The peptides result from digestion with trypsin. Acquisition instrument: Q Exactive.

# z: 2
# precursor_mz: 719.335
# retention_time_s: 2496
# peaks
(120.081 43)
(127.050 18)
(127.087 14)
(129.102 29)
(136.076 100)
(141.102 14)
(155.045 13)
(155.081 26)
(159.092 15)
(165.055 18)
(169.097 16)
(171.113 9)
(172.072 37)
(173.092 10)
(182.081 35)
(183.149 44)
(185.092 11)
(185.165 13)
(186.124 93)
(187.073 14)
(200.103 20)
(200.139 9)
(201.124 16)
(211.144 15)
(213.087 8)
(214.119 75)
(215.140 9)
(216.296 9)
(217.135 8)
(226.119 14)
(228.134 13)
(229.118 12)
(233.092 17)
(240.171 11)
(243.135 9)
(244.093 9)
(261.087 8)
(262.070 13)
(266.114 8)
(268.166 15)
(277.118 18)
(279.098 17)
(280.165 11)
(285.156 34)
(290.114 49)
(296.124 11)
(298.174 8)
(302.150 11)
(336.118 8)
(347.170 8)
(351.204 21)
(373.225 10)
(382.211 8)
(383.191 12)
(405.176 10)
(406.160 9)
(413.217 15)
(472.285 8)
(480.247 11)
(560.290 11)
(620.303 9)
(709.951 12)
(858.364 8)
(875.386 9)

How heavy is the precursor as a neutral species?
1436.655 Da, from (m/z − 1.00728) × 2.

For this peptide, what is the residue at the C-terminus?
Y = tyrosine.

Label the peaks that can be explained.
120.081 [F immonium]; 136.076 [Y immonium]; 182.081 [y1]; 186.124 [a2]; 214.119 [b2]; 268.166 [GPI internal]; 279.098 [y2-17]; 285.156 [b3]; 296.124 [y2]; 336.118 [y3-17]; 347.170 [AQF internal]; 382.211 [PIGN internal]; 405.176 [QFE internal]; 406.160 [FEE internal]; 413.217 [b4]; 560.290 [b5]; 620.303 [y6]; 858.364 [b8-17]; 875.386 [b8]

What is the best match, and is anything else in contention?
NVAQFEEGPIGNY
Reliability: 99%

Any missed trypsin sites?
None were missed.